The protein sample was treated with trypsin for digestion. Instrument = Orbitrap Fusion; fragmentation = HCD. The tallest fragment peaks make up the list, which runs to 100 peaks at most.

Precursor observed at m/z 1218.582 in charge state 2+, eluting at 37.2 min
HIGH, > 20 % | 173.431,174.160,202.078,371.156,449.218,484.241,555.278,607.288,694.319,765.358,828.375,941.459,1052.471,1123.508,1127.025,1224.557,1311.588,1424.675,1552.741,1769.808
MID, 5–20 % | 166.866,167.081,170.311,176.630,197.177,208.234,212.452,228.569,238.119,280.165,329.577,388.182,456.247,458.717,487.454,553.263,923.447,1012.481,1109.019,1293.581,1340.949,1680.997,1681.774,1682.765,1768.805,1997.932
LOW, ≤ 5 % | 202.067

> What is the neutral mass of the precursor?
The neutral mass is 2435.149 Da, from (m/z − 1.00728) × 2.

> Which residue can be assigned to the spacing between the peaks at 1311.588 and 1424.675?
Observed difference: 113.087. Matching residue: leucine or isoleucine (L/I). Residue mass: 113.084.

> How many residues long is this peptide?
25 residues.

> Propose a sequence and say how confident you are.
AIPSADLSEQISTAGTEASGTGNMK
Reliability: 99%
Other possibilities: none close

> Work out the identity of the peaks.
449.218 y4; 607.288 y6 +GT; 694.319 y7 +S; 765.358 y8 +A; 1052.471 y11 +GTE; 1123.508 y12 +A; 1224.557 y13 +T; 1311.588 y14 +S; 1424.675 y15 +I; 1552.741 y16 +Q; 1681.774 y17 +E; 1768.805 y18 +S; 555.278 b6; 1293.581 y14-H2O; 371.156 int(PSAD); 484.241 int(PSADL); 1682.765 y17 iso1; 1769.808 y18 iso1

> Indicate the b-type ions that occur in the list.
b6.

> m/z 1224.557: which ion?
The peak at m/z 1224.557 comes from y13, that is, the last 13 residues (TAGTEASGTGNMK), charge 1+.

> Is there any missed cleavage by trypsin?
Zero missed sites.